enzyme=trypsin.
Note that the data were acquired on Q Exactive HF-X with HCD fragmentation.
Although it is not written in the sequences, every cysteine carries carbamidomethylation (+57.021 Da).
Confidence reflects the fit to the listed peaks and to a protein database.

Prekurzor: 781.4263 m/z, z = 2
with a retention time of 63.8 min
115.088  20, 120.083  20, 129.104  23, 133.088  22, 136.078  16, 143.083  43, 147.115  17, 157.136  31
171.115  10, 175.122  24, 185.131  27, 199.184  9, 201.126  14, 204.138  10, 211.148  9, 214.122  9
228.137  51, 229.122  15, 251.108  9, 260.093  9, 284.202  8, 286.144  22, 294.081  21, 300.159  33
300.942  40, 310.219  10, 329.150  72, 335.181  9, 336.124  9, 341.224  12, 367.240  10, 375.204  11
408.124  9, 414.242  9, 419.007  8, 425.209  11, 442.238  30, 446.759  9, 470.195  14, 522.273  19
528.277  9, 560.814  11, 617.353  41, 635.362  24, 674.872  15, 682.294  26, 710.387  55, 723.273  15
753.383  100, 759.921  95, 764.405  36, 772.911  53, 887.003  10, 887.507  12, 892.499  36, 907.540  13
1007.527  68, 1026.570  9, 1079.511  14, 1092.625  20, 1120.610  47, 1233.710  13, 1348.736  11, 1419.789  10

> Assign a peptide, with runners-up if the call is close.
* [+43.0058]-VADLLDKEIFAER (90%)

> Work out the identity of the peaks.
y1 +R = 175.122, y3 +AE = 375.204, y4 +F = 522.273, y5 +I = 635.362, y6 +E = 764.405, y7 +K = 892.499, y7 2+ = 446.759, y8 +D = 1007.527, y9 +L = 1120.610, y9 2+ = 560.814, y10 +L = 1233.710, y10 2+ = 617.353, y11 +D = 1348.736, y11 2+ = 674.872, y12 +A = 1419.789, y12 2+ = 710.387, b1 +[+43.0058]-V = 143.083, b2 +A = 214.122, b3 +D = 329.150, b4 +L = 442.238, a1 = 115.088, a4 = 414.242, prec-NH3 2+ = 772.911, internal DL-CO = 201.126, internal DL = 229.122, internal ADL = 300.159, immonium F = 120.083

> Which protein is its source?
Adenylosuccinate synthetase (purA, A0A2R8A4T9, Carnobacterium divergens), residues 147 to 159.